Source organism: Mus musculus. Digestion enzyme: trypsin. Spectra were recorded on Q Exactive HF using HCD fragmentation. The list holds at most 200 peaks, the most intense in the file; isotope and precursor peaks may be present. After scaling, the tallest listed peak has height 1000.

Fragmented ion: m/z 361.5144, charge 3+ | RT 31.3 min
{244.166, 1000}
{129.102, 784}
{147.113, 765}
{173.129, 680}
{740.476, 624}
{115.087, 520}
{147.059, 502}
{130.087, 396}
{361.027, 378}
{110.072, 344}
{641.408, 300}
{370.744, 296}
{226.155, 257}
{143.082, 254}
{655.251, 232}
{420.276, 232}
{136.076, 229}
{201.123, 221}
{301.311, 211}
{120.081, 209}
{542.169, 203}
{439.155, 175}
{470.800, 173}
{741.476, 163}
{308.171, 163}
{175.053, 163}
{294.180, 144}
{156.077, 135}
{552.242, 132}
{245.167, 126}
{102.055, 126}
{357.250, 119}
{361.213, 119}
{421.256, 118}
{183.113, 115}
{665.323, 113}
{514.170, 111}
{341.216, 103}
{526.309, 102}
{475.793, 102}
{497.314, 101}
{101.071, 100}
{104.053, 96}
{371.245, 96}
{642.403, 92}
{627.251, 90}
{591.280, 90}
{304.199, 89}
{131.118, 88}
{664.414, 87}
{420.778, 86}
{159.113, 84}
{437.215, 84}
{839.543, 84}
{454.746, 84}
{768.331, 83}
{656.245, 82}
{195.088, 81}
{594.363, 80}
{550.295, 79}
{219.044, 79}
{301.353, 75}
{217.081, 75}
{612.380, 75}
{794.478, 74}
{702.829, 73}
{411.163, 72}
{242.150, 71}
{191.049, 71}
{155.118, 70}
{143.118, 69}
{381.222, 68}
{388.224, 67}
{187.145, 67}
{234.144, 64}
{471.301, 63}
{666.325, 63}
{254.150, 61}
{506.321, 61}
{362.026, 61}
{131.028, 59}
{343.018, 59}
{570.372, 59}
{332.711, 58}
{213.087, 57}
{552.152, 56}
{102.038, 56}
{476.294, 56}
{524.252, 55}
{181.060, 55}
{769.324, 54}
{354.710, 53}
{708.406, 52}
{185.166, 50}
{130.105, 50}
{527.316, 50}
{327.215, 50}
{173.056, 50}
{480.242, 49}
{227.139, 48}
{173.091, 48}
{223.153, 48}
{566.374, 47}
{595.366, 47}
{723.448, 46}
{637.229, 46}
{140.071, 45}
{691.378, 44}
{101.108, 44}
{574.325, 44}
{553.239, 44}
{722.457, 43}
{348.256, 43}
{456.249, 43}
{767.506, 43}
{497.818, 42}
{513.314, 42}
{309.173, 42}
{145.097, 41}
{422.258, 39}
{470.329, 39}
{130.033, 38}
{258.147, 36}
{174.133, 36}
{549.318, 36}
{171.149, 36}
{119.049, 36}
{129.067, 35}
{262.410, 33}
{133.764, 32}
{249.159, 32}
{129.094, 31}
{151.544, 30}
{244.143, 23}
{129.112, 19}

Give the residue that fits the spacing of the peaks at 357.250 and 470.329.
Subtraction gives 113.079, which matches the residue mass of leucine or isoleucine (L/I) (113.084).

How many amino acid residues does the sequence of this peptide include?
10 residues long.

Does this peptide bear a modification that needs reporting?
No, there is none to report.

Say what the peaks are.
147.113 = y1 +K, 244.166 = y2 +P, 357.250 = y3 +I, 470.329 = y4 +I, 304.199 = y5++ +H, 664.414 = y6 +G, 332.711 = y6++, 454.746 = y8++ +DE, 175.053 = b2 +AC, 129.102 = y1-H2O, 130.087 = y1-NH3, 226.155 = y2-H2O, 227.139 = y2-NH3, 388.224 = y7-H2O++, 147.059 = a2, 308.171 = int. GHI, 421.256 = int. GHII, 437.215 = int. EGHI, 439.155 = int. DEGH, 101.108 = immonium K, 102.055 = immonium E, 110.072 = immonium H, 245.167 = y2 iso1, 309.173 = int. GHI iso1, 422.258 = int. GHII iso1

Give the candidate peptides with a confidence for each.
ACDEGHIIPK, secure
Probable second peptide in the scan: AATVVARGPLK (3+), giving 143.082 = b2, 570.372 = y5, 641.408 = y6, 740.476 = y7, 839.543 = y8